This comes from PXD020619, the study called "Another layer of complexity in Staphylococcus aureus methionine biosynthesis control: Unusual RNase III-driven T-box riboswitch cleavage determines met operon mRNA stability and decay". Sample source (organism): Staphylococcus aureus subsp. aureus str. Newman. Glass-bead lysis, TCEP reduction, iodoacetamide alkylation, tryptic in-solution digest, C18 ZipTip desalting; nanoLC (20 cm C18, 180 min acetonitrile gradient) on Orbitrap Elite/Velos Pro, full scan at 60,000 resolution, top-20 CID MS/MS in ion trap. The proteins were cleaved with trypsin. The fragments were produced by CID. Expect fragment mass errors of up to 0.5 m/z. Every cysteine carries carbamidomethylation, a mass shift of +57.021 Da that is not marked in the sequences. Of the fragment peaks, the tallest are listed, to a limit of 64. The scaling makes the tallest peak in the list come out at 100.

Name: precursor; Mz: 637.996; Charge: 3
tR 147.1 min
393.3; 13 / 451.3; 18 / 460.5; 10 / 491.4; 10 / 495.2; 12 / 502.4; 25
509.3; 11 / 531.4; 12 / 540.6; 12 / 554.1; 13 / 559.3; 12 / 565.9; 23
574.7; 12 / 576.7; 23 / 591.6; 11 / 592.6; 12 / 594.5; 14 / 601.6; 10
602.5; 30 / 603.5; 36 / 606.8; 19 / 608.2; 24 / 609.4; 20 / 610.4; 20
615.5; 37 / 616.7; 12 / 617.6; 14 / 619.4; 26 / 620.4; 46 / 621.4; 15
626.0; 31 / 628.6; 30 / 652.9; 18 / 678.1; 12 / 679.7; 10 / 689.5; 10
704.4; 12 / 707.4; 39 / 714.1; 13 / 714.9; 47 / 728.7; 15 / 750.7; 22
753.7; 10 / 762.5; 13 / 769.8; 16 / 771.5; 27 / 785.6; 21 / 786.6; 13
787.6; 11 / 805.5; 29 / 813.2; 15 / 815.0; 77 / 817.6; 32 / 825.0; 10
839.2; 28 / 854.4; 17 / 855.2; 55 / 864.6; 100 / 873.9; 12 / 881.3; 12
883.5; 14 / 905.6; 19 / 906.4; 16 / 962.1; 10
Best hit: DYDTLVSEGFGLLQAVGK
Probability correct: 0.50
Runners-up: DYDTIVSEGFGLLQAVGK - 0.50
Annotation (top candidate):
- 495.2: b4
- 502.4: y5
- 603.5: y12++
- 615.5: y6
- 616.7: y6 isotope
- 652.9: y13++
- 707.4: b6
- 728.7: y7
- 785.6: y8
- 786.6: y8 isotope
- 805.5: b15++
- 817.6: y16++
- 855.2: b16++
- 883.5: b17++